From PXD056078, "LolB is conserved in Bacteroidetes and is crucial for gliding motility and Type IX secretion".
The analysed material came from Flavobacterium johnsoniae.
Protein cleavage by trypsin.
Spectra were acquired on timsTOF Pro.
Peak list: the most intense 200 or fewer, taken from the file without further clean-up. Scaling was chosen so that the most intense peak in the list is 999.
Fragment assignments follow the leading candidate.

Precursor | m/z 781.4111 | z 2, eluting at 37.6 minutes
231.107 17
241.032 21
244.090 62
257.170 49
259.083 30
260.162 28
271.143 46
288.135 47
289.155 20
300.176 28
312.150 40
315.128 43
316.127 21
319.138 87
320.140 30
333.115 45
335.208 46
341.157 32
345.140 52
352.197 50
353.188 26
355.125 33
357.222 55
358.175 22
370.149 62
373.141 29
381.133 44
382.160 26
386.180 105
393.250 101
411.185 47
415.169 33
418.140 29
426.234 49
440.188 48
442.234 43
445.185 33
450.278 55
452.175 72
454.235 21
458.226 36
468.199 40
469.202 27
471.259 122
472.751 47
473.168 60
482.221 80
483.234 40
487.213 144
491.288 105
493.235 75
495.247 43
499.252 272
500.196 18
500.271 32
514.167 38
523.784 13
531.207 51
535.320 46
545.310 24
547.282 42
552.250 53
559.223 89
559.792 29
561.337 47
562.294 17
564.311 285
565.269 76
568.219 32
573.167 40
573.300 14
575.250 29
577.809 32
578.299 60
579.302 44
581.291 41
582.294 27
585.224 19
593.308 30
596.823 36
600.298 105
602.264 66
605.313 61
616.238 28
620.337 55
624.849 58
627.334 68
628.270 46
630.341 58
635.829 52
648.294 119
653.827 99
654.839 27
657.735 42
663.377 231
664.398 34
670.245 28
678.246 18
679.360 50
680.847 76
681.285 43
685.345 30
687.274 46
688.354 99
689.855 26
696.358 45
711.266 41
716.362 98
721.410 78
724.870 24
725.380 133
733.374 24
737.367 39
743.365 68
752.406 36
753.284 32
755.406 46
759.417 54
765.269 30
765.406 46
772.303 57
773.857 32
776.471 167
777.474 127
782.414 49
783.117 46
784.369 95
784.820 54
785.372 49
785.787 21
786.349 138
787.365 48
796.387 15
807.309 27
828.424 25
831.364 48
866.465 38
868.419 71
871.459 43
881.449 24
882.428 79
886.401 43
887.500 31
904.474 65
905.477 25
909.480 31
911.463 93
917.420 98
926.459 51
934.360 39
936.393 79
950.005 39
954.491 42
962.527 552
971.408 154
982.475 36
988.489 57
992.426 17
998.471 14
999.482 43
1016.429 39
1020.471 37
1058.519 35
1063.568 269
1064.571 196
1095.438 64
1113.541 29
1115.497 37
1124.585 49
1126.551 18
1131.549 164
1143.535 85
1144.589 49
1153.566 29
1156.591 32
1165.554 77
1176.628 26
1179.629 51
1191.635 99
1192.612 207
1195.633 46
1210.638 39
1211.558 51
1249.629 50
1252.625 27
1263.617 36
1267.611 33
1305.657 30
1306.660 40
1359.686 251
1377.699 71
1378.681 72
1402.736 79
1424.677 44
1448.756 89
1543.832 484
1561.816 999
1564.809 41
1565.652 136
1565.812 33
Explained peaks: 393.250 y3 +FVK, 450.278 y4 +G, 564.311 y5 +N, 663.377 y6 +V, 776.471 y7 +I, 962.527 y9 +GE, 1063.568 y10 +T, 1192.612 y11 +E, 596.823 y11²⁺, 1306.660 y12 +N, 653.827 y12²⁺, 1377.699 y13 +A, 1448.756 y14 +A, 724.870 y14²⁺, 499.252 b5, 600.298 b6 +T, 786.349 b8 +GE, 547.282 y5-NH3, 887.500 y8-H2O, 523.784 y10-NH3²⁺, 1359.686 y13-H2O, 680.847 y13-NH3²⁺, 716.362 y14-NH3²⁺, 352.197 b4-H2O, 353.188 b4-NH3, 482.221 b5-NH3, 881.449 b9-H2O, 882.428 b9-NH3, 1561.816 p, 315.128 internal-ANE, 319.138 internal-NGF, 345.140 internal-NET, 320.140 internal-NGF isotope, 777.474 y7 isotope, 1064.571 y10 isotope
Proposed peptide: IAANETGEIVNGFVK (confident, 99%)
PTMs: none; Precursor mass error: -4.6 ppm; Backbone bonds with an ion: 11 of 14; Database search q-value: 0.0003; Order taken from the database: G7-E8, F13-K15